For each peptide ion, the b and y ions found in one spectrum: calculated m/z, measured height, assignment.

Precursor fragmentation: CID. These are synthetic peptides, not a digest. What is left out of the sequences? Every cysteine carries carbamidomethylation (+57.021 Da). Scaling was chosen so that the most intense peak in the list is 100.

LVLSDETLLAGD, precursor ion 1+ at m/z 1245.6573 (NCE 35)
(1055.5983 100) b10
(984.5612 55) b9
(871.4771 46) b8
(1112.6198 25) b11
(758.3931 8) b7
(528.3028 5) b5
(1033.5048 5) y10
(920.4207 3) y9
(718.3618 2) y7
(589.3192 1) y6

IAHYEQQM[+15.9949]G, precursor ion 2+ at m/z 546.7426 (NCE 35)
(509.2266 100) b8²⁺
(870.4105 53) b7
(742.3519 34) b6
(614.2933 19) b5
(223.0747 16) y2
(351.1333 10) y3
(479.1919 10) y4
(435.7089 8) b7²⁺
(454.6820 8) y7²⁺
(322.1874 6) b3
(485.2507 6) b4
(771.2978 6) y6
(908.3567 3) y7
(371.6796 2) b6²⁺
(490.2005 2) y8²⁺
(608.2344 2) y5

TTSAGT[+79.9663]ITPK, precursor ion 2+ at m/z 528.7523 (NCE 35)
(854.4019 100) y8
(345.2133 48) y3
(427.7046 33) y8²⁺
(203.1026 29) b2
(696.3328 29) y6
(244.1656 23) y2
(478.2285 18) y9²⁺
(767.3699 15) y7
(458.2973 12) y4
(712.2913 8) b7
(813.3390 7) b8
(361.1718 5) b4
(639.3113 5) y5
(910.3918 5) b9
(290.1347 2) b3
(384.1886 2) y7²⁺
(599.2073 2) b6

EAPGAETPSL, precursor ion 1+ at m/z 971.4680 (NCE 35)
(771.3883 100) y8
(656.2886 29) b7
(753.3414 8) b8
(355.1612 7) b4
(417.2344 7) y4
(555.2409 4) b6
(316.1867 3) y3
(426.1983 3) b5
(546.2770 2) y5
(840.3734 2) b9
(617.3141 1) y6

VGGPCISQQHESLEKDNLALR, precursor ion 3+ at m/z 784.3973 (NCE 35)
(884.4528 100) y15²⁺
(940.9949 30) y16²⁺
(1021.0102 14) y17²⁺
(579.8275 9) y10²⁺
(701.3940 9) y6
(1126.5580 9) y20²⁺
(840.9368 8) y14²⁺
(1069.5366 8) y18²⁺
(586.3671 6) y5
(1098.0474 6) y19²⁺
(584.2861 5) b6
(829.4890 5) y7
(883.4124 4) b16²⁺
(958.5316 4) y8
(644.3488 3) y11²⁺
(1158.6477 3) y10
(415.2481 2) y7²⁺
(471.2020 2) b5
(761.8514 2) b14²⁺
(825.8989 2) b15²⁺
(1071.6157 2) y9
(1089.0364 2) b20²⁺
(1193.5367 2) b11
(697.3301 1) b13²⁺
(996.9758 1) b18²⁺
(1064.4941 1) b10

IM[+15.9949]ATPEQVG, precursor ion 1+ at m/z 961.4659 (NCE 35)
(886.4339 100) b8
(529.2617 95) y5
(787.3655 22) b7
(630.3093 14) y6
(659.3069 10) b6
(701.3464 9) y7
(433.2115 6) b4
(303.1663 2) y3
(530.2643 2) b5
(848.3818 2) y8

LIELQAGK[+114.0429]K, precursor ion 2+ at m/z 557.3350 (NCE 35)
(887.4945 100) y7
(517.3093 50) y4
(500.7929 42) y8²⁺
(758.4519 42) y6
(446.2722 34) y3
(227.1754 31) b2
(645.3679 30) y5
(356.2180 29) b3
(444.2509 29) y7²⁺
(967.5571 16) b8
(469.3021 14) b4
(668.3978 14) b6
(597.3607 10) b5
(389.2507 7) y2
(484.2822 5) b8²⁺
(725.4192 2) b7
(1000.5786 2) y8
(323.1876 1) y5²⁺

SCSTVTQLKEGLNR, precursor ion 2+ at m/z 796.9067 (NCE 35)
(1058.5953 100) y9
(588.3100 69) y5
(829.4890 60) y7
(459.2674 52) y4
(716.4050 52) y6
(1134.5459 48) b10
(1005.5034 45) b9
(673.3754 36) y12²⁺
(957.5476 28) y8
(753.3907 21) y13²⁺
(629.8593 19) y11²⁺
(1157.6637 16) y10
(877.4084 12) b8
(1345.7434 10) y12
(529.8013 7) y9²⁺
(567.7766 7) b10²⁺
(579.3355 7) y10²⁺
(1418.6945 7) b13
(289.1619 6) y2
(535.2181 6) b5
(596.2874 6) b11²⁺
(636.2657 6) b6
(1304.6515 6) b12
(248.0699 4) b2
(335.1020 4) b3
(402.2459 4) y3
(503.2553 4) b9²⁺
(652.8294 4) b12²⁺
(1258.7114 4) y11
(415.2481 3) y7²⁺
(436.1497 3) b4
(479.2774 3) y8²⁺
(1191.5674 3) b11

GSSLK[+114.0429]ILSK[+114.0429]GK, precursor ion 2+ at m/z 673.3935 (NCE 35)
(533.3042 100) y4
(646.3882 93) y5
(759.4723 89) y6
(813.4828 54) b7
(601.3668 44) y9²⁺
(587.3148 41) b5
(557.8508 37) y8²⁺
(1001.6102 32) y7
(700.3988 31) b6
(501.3087 27) y7²⁺
(446.2722 26) y3
(1142.6528 25) b9
(644.8828 21) y10²⁺
(900.5149 16) b8
(1199.6743 9) b10
(204.1343 6) y2
(345.1768 3) b4
(1114.6942 3) y8
(600.3408 2) b10²⁺
(571.8300 1) b9²⁺

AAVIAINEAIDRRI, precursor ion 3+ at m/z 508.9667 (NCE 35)
(691.9094 100) y12²⁺
(642.3751 71) y11²⁺
(585.8331 60) y10²⁺
(550.3146 25) y9²⁺
(242.1499 13) b3
(493.7725 11) y8²⁺
(355.2340 9) b4
(426.2711 8) b5
(727.4279 4) y13²⁺
(444.3041 2) y3
(539.3552 2) b6
(336.7112 1) y5²⁺
(697.3992 1) b13²⁺